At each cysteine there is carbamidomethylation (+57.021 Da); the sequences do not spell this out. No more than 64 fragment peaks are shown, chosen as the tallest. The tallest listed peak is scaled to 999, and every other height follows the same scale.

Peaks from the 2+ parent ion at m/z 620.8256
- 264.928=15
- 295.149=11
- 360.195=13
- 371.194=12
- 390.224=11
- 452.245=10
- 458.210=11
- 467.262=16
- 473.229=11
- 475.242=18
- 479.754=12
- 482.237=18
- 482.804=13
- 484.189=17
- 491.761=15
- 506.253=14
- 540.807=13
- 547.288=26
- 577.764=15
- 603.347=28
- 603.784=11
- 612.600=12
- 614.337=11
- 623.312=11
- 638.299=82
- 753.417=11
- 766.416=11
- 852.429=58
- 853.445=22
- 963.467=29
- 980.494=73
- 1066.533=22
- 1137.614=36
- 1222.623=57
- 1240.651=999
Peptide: FLQK[hydroxyisobutyryl]YYHR - probable, 90%
Mods: hydroxyisobutyrylation on K4 | Molecular formula: C60H85N15O14 | Mass error: -2.7 ppm | Taxon: Mus musculus | Neutral mass: 1239.637 Da | Order taken from the database: Y6-H7
Peak assignments: 475.242 -> y3 +YHR, 638.299 -> y4 +Y, 852.429 -> y5 +K[hydroxyisobutyryl], 980.494 -> y6 +Q, 547.288 -> y7++ +L, 603.347 -> b4, 766.416 -> b5 +Y, 1066.533 -> b7 +YH, 295.149 -> y2-NH3, 458.210 -> y3-NH3, 963.467 -> y6-NH3, 482.237 -> y6-NH3++

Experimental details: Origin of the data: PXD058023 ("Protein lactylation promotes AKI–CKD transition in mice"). The sample material stems from Mus musculus. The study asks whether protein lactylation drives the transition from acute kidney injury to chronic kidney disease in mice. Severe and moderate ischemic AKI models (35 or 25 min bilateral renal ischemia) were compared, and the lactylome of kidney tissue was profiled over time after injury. Recorded for this sample: material: kidney. Digestion enzyme: trypsin. Spectra were acquired on timsTOF Pro. Fragment m/z values are singly charged equivalents where a charge could be assigned, and as recorded otherwise.